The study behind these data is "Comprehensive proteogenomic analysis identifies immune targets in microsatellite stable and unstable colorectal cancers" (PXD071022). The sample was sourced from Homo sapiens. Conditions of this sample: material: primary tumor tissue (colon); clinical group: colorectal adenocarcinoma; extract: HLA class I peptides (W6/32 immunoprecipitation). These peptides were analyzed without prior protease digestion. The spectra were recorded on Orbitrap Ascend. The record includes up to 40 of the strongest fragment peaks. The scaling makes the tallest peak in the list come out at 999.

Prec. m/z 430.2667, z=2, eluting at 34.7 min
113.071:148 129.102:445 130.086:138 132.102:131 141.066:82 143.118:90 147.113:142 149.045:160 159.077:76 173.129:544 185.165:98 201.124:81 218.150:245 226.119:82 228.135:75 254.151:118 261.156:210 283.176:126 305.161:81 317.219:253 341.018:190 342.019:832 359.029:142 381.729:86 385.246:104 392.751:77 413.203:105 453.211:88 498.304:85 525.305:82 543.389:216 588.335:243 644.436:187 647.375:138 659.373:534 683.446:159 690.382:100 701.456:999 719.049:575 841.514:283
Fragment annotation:
147.113	y1
218.150	y2
317.219	y3
543.389	y5
644.436	y6
701.456	y7
159.077	b2
129.102	y1-18
130.086	y1-17
201.124	y2-17
683.446	y7-18
392.751	y8-18^2+
141.066	b2-18
525.305	b6-18
385.246	GTII internal
Hits:
1. GTGTIIVAK, probability 99%
Modifications: none
Elemental formula: C38H70N10O12
Precursor mass error: +1.6 ppm
Explained intensity: 38%
Protein: Protocadherin Fat 1 (FAT1, Q14517)
Location: 1407-1415
Species: Homo sapiens
Neutral mass: 858.519 Da